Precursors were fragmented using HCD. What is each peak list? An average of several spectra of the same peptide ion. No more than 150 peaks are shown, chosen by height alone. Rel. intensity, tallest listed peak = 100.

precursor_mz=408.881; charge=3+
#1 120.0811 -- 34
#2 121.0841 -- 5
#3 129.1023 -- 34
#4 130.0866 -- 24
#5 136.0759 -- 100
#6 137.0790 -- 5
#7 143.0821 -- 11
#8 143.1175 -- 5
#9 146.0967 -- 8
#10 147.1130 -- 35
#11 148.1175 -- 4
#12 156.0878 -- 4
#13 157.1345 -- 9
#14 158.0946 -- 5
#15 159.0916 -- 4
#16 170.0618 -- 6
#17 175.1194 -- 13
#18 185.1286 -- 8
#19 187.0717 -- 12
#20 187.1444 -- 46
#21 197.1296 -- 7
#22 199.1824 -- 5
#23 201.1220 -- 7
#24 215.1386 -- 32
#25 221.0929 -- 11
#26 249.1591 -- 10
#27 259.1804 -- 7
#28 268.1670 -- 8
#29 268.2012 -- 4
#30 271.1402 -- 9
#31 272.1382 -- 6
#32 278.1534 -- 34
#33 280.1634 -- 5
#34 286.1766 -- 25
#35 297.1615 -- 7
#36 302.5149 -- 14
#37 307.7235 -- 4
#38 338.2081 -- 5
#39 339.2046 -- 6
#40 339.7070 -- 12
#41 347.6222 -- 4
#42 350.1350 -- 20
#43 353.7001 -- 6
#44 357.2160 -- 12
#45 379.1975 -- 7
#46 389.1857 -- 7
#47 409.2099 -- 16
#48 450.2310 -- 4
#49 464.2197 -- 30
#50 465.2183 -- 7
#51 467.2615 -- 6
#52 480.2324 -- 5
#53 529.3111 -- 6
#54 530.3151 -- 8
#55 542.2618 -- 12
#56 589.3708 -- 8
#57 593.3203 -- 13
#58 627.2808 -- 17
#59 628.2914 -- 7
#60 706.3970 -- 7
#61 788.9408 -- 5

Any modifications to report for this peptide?
No modification to report.

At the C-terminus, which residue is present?
Lysine, K.

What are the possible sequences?
TLAAQLYGEMK
Confidence: confident
Lower-ranked matches: none in contention

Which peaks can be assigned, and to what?
129.1023 is y1-H2O; 130.0866 is y1-NH3; 136.0759 is imm Y; 137.0790 is imm Y iso1; 143.0821 is int. AA; 147.1130 is y1; 148.1175 is y1 iso1; 157.1345 is int. LA-CO; 185.1286 is int. LA; 187.0717 is int. GE; 187.1444 is a2; 197.1296 is b2-H2O; 215.1386 is b2; 221.0929 is int. YG; 268.1670 is b3-H2O; 271.1402 is int. AAQ; 278.1534 is y2; 286.1766 is b3; 339.2046 is b4-H2O; 350.1350 is int. YGE; 357.2160 is b4; 389.1857 is y3-H2O; 464.2197 is y4; 465.2183 is y4 iso1; 467.2615 is b5-H2O; 627.2808 is y5; 628.2914 is y5 iso1

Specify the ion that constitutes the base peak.
At m/z 136.0759 the ion is imm Y, which denotes the immonium ion of tyrosine.

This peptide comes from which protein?
UvrABC system protein B (uvrB, P0A8F8), residues 68 to 78.

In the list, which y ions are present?
y1, y2, y4 and y5.